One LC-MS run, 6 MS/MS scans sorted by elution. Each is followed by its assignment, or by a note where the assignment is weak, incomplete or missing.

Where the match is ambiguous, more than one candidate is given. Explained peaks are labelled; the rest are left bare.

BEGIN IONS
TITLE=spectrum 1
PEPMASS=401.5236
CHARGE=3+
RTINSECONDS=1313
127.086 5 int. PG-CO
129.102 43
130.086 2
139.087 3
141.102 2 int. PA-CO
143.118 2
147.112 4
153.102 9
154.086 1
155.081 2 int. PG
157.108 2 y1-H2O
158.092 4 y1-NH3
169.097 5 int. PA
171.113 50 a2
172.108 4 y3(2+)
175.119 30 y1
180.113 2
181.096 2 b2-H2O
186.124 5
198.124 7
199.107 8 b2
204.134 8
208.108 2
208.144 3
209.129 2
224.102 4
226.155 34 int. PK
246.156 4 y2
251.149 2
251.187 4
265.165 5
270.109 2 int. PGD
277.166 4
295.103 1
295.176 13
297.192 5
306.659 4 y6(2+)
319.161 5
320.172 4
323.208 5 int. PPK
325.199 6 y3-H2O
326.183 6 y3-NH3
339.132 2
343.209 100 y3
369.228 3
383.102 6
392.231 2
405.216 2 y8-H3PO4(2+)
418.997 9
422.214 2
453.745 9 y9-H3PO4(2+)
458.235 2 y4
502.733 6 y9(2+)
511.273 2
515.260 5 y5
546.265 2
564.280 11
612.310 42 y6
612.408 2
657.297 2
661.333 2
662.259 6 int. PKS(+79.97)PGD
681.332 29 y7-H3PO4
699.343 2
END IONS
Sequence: TPPKS(+79.97)PGDPAR
Match probability: 99%
Modified residues: phosphorylation on S5
Formula: C48H80N15O19P
Taxon: Mus musculus

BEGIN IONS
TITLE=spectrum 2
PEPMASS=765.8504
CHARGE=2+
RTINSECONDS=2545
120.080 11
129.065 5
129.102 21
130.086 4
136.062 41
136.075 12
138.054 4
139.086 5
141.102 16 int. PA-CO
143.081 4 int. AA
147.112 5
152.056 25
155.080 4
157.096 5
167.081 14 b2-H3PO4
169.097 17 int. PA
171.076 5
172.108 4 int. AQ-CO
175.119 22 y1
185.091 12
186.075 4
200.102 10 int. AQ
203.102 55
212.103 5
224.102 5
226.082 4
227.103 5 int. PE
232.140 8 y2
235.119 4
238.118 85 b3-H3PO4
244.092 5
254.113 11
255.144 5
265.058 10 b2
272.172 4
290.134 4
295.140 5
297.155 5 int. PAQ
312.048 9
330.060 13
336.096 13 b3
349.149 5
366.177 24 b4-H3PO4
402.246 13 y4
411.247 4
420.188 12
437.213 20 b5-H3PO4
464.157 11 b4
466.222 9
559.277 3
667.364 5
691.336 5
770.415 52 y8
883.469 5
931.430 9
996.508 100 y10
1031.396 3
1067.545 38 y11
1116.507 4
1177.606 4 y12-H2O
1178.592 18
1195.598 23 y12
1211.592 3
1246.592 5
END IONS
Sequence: S(+79.97)PAQAPEPAAEGLGR
Match probability: 99%
Modified residues: phosphorylation on S1
Formula: C61H100N19O25P
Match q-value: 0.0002
Taxon: Mus musculus

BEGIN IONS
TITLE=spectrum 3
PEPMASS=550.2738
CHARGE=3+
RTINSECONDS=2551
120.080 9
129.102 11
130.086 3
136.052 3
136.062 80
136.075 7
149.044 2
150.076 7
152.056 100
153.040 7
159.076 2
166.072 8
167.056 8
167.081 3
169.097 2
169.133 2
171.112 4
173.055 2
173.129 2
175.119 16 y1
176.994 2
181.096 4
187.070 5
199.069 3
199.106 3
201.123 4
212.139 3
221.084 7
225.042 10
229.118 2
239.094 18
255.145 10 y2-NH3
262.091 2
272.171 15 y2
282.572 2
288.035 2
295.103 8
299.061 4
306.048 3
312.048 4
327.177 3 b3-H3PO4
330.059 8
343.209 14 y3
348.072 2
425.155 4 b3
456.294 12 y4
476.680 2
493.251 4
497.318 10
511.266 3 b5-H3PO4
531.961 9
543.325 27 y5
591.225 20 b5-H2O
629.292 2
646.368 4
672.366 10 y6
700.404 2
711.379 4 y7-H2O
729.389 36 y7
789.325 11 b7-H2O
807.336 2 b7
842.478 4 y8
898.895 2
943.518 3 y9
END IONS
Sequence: TRS(+79.97)PSPTLGESLAPR
Match probability: 85%
Could also be: T(+79.97)RSPSPTLGESLAPR, probability 10%
Modified residues: phosphorylation on S3
Formula: C66H114N21O26P
Taxon: Mus musculus

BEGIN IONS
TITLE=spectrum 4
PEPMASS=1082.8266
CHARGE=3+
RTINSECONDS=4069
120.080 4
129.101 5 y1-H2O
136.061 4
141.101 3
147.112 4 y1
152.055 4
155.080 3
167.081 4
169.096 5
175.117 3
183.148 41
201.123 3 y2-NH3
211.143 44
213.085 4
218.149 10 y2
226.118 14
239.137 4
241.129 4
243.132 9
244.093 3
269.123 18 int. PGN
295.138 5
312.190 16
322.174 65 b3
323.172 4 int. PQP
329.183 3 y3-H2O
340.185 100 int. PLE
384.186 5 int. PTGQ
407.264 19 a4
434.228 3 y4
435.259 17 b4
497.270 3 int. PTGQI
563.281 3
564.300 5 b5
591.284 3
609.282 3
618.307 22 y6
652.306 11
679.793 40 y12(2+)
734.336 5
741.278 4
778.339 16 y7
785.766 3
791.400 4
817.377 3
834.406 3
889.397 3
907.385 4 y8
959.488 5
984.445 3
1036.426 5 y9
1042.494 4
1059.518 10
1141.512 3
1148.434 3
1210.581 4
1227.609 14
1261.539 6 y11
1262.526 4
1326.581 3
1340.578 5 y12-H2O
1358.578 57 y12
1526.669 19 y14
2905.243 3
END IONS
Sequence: (-17.03)-QLPLEPGNPTGQIS(+79.97)PQPAPPQEEC(+57.02)PSSEAK
Match probability: 85%
Modified residues: cyclisation to pyroglutamate on the N-terminus, phosphorylation on S14 and carbamidomethylation on C24
Formula: C136H213N36O52PS
Taxon: Mus musculus

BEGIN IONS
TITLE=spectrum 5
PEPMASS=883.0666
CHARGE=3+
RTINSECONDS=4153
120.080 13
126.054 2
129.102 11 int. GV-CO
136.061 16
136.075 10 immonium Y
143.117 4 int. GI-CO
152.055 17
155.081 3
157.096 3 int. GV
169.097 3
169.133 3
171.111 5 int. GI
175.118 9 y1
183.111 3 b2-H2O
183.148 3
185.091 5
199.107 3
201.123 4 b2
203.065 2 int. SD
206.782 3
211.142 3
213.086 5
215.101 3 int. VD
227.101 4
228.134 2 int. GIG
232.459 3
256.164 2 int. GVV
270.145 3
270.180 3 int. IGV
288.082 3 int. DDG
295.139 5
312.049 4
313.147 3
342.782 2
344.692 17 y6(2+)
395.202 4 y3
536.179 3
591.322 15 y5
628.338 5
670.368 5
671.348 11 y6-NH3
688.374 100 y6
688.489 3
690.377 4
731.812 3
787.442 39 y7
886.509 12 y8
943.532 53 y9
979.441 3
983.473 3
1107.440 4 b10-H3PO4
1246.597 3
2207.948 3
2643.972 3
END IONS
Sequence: ISDS(+79.97)DISDYEVDDGIGVVPPVGYR
Match probability: 45%
Could also be: ISDSDIS(+79.97)DYEVDDGIGVVPPVGYR, probability 40%
Taxon: Mus musculus

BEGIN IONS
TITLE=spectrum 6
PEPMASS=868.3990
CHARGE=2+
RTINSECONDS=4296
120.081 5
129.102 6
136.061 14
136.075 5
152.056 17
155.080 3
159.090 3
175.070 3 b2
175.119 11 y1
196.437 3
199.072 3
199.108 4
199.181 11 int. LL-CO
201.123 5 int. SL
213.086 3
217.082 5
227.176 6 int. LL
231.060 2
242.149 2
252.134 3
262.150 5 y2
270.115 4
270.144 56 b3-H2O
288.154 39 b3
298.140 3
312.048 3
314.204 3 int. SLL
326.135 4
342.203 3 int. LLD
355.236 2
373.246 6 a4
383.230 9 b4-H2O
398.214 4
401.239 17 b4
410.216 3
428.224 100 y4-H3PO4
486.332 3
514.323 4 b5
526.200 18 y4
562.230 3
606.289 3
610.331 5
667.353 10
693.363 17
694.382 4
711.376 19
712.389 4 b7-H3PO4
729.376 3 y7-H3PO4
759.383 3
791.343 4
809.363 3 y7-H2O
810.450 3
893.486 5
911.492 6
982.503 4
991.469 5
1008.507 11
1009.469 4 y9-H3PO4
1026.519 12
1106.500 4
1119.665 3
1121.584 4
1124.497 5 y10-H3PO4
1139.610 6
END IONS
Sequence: SSLLLDT(+79.97)VTSIPS(+79.97)SR
Match probability: 75%
Could also be: SSLLLDTVT(+79.97)SIPS(+79.97)SR, probability 10%; SSLLLDT(+79.97)VTSIPSS(+79.97)R, probability 10%
Taxon: Mus musculus

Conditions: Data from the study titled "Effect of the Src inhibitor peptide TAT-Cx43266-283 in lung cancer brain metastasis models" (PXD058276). Derived from Mus musculus. The study tests whether the Src inhibitor peptide TAT-Cx43266-283 acts against lung cancer brain metastasis, using cancer stem cells from the murine LLC lung cancer line in vitro and as intracranial implants in immunocompetent mice. Phosphoproteomics of cells or brain tumour tissue was used to find signalling pathways changed by the peptide. Lysis in 8 M urea/HEPES with phosphatase inhibitors, reduction with DTT, alkylation with iodoacetamide, immobilized trypsin digestion, AssayMAP Bravo desalting and TiO2 phosphopeptide enrichment; LC-MS/MS on a Q Exactive. The sample: extract: phosphopeptides (titanium dioxide enrichment). Proteolytic enzyme: trypsin. Acquisition was done on Q Exactive.